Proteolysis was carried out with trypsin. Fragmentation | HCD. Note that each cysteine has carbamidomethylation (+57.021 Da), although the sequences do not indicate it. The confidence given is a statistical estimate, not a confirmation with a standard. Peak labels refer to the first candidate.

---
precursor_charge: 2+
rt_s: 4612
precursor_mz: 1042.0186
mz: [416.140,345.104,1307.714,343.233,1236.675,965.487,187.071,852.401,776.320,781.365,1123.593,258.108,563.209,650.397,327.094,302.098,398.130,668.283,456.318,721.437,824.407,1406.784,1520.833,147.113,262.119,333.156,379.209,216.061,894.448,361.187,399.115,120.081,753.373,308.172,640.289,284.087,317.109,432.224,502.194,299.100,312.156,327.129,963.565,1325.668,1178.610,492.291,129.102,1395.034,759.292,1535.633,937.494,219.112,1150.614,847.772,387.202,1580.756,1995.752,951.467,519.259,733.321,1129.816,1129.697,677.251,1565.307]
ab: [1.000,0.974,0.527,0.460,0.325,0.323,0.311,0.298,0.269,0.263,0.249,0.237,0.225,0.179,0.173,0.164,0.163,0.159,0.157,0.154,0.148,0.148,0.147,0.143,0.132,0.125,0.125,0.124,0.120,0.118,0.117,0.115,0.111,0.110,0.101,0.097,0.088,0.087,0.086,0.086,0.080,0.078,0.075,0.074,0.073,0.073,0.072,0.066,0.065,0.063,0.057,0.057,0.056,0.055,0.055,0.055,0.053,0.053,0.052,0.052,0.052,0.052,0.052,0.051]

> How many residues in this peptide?
Number of residues: 19.

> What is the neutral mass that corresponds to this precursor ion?
The value is 2082.023 Da, the product of (m/z − 1.00728) and 2.

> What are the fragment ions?
147.113 [y1] | 343.233 [y3] | 456.318 [y4] | 650.397 [y6] | 721.437 [y7] | 963.565 [y9] | 1123.593 [y10] | 1236.675 [y11] | 1307.714 [y12] | 1406.784 [y13] | 1520.833 [y14] | 216.061 [b2] | 345.104 [b3] | 416.140 [b4] | 563.209 [b5] | 677.251 [b6] | 776.320 [b7] | 129.102 [y1-18] | 327.094 [b3-18] | 398.130 [b4-18] | 759.292 [b7-17] | 317.109 [a3] | 187.071 [int GE] | 219.112 [int AF] | 258.108 [int GEA] | 262.119 [int FN] | 308.172 [int GHL] | 333.156 [int AFN] | 361.187 [int FNV] | 379.209 [int LAGH] | 432.224 [int AFNV] | 120.081 [imm F]

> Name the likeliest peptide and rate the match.
1. [Carbamyl]-DGEAFNVALCELAGHLPVK, probability 0.99